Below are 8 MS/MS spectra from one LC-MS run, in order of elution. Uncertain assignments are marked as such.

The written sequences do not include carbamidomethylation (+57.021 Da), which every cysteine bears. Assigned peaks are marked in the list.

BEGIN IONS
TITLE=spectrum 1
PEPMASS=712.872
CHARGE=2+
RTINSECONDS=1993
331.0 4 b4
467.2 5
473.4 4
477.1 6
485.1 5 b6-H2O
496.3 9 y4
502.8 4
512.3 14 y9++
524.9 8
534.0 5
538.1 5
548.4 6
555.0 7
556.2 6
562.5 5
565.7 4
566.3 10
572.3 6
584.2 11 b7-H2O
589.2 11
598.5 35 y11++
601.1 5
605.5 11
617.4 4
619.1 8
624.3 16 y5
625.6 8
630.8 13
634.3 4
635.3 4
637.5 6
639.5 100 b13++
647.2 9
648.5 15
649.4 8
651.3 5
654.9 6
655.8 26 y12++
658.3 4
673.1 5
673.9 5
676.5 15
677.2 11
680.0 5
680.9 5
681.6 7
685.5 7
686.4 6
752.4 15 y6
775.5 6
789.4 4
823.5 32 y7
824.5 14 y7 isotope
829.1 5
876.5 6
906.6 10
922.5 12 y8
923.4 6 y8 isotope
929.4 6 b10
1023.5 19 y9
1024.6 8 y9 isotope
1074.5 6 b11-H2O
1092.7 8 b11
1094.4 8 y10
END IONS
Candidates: {"GGDTATVAKKYGKE": 0.99}
Bonds covered: 11 of 13 | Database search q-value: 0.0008 | Protein's organism: Schizosaccharomyces pombe | Order not fixed by the main ion series: G12-K13

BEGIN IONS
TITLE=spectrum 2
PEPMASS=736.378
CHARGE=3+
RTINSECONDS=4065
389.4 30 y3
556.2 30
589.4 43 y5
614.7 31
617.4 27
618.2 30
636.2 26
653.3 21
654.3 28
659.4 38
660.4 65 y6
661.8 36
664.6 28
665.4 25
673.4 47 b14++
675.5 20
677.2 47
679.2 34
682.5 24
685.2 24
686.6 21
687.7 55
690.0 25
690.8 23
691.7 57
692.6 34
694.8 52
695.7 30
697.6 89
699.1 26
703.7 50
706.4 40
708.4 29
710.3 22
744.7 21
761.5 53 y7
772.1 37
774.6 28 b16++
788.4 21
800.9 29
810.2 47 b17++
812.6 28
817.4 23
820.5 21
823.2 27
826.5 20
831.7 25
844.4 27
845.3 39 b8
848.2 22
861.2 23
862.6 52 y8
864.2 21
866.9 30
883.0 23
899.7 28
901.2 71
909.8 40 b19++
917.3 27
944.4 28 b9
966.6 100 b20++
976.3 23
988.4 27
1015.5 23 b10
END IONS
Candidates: {"DVASKTNEVAGDGTTTATVLTR": 0.90}
Bonds covered: 9 of 21 | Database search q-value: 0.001 | Protein's organism: Schizosaccharomyces pombe | Order not fixed by the main ion series: D1-E8, G11-T14, T18-V19, T21-R22

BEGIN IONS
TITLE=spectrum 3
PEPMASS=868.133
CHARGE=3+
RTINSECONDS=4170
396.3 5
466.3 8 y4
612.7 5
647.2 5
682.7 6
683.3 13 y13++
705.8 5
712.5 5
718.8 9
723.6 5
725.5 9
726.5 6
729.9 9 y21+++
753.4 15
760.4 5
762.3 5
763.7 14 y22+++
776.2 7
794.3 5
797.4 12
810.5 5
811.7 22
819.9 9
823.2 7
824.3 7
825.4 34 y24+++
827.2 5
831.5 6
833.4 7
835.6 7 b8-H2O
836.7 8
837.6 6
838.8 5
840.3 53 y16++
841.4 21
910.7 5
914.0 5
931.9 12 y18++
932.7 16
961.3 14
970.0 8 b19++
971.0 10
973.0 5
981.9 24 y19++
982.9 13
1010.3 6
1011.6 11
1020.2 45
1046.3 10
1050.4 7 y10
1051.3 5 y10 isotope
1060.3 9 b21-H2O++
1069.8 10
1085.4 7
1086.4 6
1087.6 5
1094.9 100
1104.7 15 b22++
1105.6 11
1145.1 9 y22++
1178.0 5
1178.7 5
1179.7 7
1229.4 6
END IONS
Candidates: {"EGQTPKVIANAEGTRTTPSVVAFTK": 0.90}
Bonds covered: 11 of 24 | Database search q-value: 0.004 | Protein's organism: Schizosaccharomyces pombe | Order not fixed by the main ion series: G2-Q3, P5-K6, I8-A9, N10-E12, G13-R15, T16-S19, F23-K25

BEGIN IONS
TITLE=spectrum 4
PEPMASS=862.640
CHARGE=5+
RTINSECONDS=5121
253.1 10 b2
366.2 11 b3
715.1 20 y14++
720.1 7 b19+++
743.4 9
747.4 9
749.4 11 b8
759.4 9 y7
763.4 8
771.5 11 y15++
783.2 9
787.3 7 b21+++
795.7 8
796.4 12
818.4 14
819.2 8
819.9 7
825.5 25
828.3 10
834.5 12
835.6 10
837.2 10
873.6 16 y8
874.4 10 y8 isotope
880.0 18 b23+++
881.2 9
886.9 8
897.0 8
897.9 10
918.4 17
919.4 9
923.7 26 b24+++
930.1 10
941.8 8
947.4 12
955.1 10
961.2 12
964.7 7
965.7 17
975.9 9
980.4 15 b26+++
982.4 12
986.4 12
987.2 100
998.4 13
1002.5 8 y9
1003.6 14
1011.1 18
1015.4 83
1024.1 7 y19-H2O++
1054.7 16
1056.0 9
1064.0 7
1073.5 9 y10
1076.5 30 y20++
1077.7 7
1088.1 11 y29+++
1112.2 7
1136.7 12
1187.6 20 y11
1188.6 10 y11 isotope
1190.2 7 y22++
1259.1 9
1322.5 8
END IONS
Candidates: {"DHISAAGPWLKYRGHLQNISNN[Deamidated]YMIGAINAENGEANKLK": 0.35, "DHISAAGPWLKYRGHLQNISNNYMIGAINAEN[Deamidated]GEANKLK": 0.30, "DHISAAGPWLKYRGHLQNISN[Deamidated]NYMIGAINAENGEANKLK": 0.10, "DHISAAGPWLKYRGHLQNISNNYMIGAIN[Deamidated]AENGEANKLK": 0.10, "something unlisted": 0.15}
Protein's organism: Schizosaccharomyces pombe

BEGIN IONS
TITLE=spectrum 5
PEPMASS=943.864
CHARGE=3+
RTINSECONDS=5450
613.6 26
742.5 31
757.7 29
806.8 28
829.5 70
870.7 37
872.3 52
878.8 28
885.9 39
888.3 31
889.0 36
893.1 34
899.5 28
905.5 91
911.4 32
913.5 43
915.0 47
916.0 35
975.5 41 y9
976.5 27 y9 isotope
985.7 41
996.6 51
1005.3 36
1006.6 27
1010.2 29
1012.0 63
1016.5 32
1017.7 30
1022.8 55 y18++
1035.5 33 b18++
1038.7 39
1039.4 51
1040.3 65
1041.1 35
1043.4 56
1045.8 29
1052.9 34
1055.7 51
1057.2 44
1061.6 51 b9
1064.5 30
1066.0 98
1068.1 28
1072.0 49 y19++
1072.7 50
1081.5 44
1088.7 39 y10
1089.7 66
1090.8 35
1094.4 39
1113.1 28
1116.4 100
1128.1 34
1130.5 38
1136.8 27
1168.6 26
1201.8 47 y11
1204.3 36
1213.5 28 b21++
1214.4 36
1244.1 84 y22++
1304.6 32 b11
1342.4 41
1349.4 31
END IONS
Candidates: {"DVKSQKVEFENPLILLSEKKVSAVQ via the M+1 peak": 0.98}
Bonds covered: 10 of 24 | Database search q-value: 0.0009 | Protein's organism: Schizosaccharomyces pombe | Order not fixed by the main ion series: D1-K3, S4-K6, E8-F9, E10-N11, P12-I14, S17-E18, K19-V21, S22-Q25

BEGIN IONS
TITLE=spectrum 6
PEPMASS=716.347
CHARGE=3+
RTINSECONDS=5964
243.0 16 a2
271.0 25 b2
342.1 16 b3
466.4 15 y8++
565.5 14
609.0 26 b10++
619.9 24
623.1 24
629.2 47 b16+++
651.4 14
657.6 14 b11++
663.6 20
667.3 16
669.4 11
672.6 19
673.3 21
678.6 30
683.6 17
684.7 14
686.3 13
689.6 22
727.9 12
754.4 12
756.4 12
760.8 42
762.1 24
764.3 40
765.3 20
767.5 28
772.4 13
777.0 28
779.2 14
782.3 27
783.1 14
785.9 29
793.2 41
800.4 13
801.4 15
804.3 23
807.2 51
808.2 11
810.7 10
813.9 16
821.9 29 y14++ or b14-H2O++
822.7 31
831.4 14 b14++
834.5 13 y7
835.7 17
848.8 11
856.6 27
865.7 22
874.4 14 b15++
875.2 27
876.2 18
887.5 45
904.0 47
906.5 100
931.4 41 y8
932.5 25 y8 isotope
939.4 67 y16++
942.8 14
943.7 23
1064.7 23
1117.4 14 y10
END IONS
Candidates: {"[Delta:H(2)C(2)]-DEAYFKIHGEPLFSSHML": 0.80, "something unlisted": 0.20}

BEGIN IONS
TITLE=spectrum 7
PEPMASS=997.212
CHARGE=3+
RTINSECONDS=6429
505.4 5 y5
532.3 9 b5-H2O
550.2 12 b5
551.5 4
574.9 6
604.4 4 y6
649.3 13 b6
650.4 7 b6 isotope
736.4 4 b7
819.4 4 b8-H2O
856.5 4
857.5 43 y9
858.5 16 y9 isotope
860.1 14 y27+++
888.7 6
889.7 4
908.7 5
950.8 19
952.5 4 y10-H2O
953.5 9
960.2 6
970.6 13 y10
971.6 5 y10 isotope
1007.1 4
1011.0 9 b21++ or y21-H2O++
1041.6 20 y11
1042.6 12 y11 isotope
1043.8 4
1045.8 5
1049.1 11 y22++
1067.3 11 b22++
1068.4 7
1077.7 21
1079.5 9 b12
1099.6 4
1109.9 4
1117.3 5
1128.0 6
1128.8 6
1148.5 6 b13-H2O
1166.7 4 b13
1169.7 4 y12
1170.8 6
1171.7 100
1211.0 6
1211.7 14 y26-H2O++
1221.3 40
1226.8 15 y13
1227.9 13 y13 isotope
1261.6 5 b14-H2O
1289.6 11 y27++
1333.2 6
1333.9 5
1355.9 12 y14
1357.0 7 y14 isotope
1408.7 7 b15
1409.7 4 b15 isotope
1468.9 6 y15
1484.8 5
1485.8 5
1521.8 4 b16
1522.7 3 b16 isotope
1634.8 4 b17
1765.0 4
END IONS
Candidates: {"[Delta:H(2)C(2)]-DALSHVSTGGGASLELLEGKALPGVVALSSK": 0.85, "something unlisted": 0.15}
Bonds covered: 17 of 30 | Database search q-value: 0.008 | Protein's organism: Schizosaccharomyces pombe | Order not fixed by the main ion series: D1-S4, T8-G9, G10-A12, L14-E15, P23-V25, A27-K31

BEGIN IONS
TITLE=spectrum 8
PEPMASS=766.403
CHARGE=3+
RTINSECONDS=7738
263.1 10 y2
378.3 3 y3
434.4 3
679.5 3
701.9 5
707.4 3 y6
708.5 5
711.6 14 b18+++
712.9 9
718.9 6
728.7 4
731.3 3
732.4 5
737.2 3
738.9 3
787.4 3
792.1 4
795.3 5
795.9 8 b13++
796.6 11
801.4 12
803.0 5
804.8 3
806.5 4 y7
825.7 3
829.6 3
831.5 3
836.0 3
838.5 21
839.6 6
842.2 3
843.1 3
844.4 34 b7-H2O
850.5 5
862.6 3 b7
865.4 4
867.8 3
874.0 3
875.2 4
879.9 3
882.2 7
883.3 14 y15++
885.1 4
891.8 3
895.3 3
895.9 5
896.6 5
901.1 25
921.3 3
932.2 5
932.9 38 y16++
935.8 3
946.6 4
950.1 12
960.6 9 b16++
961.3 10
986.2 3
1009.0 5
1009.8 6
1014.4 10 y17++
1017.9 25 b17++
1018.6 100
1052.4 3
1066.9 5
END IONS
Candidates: {"[Acetyl]-DLYVELSKKYPIVSIEDPF": 0.85, "something unlisted": 0.15}
Bonds covered: 9 of 18 | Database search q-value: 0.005 | Protein's organism: Schizosaccharomyces pombe | Order not fixed by the main ion series: D1-L2, E5-S7, K8-I12, S14-E16

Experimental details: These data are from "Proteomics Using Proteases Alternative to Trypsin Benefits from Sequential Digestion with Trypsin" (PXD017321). Source organism: Schizosaccharomyces pombe OY26. Sample conditions: strain: oy26; material: whole cell lysate; extract: in-gel digest with AspN. Protein digestion was performed with Asp-N. Instrument = LTQ Orbitrap Elite; fragmentation = CID. MS2 resolution: low (0.5 m/z tolerance).